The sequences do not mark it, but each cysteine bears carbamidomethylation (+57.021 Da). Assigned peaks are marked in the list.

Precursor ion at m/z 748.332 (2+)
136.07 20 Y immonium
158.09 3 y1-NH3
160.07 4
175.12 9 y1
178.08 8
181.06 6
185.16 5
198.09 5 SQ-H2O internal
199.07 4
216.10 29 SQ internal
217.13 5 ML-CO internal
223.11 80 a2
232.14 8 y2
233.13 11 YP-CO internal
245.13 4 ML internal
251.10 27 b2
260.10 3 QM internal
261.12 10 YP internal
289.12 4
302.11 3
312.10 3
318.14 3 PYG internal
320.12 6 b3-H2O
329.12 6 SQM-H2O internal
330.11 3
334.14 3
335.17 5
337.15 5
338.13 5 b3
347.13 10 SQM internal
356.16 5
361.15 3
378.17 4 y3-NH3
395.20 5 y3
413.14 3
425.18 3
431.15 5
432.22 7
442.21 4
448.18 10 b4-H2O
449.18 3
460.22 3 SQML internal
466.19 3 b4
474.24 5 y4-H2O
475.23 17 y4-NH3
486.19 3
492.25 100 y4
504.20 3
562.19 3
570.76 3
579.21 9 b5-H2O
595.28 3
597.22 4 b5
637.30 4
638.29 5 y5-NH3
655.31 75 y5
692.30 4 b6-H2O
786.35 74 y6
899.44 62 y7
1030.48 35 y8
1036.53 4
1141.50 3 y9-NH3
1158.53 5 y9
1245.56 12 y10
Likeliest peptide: SYSQMLMYPYGR
Probability correct: 0.99
Modifications: none | Molecular formula: C67H98N16O19S2 | Calculated monoisotopic mass: 1494.6636 Da | Explained intensity: 86% | Source protein: Carboxypeptidase A5 (CPA5, Q8WXQ8) | Protein's organism: Homo sapiens | Observed mass: 1494.649 Da | Stretches of unproven order: S1-Y2

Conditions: Sample species: Homo sapiens. The fragmentation method was HCD.